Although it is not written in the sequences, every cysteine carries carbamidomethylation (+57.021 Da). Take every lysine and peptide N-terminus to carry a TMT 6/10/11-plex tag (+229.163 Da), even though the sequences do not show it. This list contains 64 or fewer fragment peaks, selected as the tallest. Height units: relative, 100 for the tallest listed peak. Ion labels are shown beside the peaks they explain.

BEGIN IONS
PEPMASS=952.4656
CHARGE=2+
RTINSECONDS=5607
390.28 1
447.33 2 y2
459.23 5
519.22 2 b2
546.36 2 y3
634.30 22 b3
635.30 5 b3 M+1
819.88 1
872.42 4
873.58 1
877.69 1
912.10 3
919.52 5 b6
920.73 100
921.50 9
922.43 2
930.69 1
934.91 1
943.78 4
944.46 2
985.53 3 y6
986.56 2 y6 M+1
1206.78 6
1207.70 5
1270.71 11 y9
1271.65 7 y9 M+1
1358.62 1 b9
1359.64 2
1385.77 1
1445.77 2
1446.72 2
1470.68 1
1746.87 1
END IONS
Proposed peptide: CEDPTSYM(+15.99)EVAK
Certainty: 0.98
PTMs: oxidation on M8 | Calculated mass: 1902.9109 Da | Precursor mass error: +3.0 ppm | Explained intensity: 28% | Backbone bonds with an ion: 5 of 11 | Source protein: Proton-coupled zinc antiporter SLC30A1 (SLC30A1, Q9Y6M5) | Residues: 390-401 | Protein's organism: Homo sapiens | Neutral mass: 1902.917 Da

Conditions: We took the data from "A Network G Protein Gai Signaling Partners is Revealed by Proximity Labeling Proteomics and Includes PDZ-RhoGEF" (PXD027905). Species: Homo sapiens. The enzyme used for digestion was trypsin. Fragment spectra were generated by CID and measured on Orbitrap Fusion. Fragment masses are of low resolution, good to about 0.5 m/z.